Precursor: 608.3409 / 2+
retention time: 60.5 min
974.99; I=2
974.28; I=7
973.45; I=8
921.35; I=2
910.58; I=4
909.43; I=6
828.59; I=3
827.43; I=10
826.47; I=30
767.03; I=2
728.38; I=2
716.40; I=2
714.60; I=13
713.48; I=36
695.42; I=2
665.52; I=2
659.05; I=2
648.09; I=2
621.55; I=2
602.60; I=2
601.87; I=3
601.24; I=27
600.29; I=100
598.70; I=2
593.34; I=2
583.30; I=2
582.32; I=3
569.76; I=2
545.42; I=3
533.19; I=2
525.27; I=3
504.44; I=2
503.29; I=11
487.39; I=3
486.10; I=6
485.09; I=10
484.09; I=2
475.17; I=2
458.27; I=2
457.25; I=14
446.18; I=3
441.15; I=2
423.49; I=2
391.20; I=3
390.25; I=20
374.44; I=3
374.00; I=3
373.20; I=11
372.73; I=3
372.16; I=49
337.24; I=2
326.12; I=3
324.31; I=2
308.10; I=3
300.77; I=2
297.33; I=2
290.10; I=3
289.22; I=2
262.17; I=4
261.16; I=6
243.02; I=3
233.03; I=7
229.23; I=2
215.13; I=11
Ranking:
1. EIM[Oxidation]ILPIGASR (prob. 99%)
Modifications: oxidation on M3
Peak annotations: 215.13 is a2 | 262.17 is y2 | 300.77 is y6++ | 372.16 is b3-H2O | 390.25 is y4 or b3 | 475.17 is a4 | 487.39 is y9++ | 503.29 is b4 or y5 | 582.32 is y6-H2O | 600.29 is y6 | 601.24 is y6 isotope | 713.48 is y7 | 714.60 is y7 isotope | 826.47 is y8 | 827.43 is y8 isotope | 973.45 is y9

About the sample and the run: Sample origin: Arabidopsis thaliana. Sample conditions: genotype: DCS6 overexpression (YFP tag); treatment: immunoprecipitation bait DCS6 (YFP tag). Protein digestion was performed with trypsin. The instrument was Orbitrap Fusion, and the fragmentation method was HCD. Fragment tolerance: 0.5 m/z.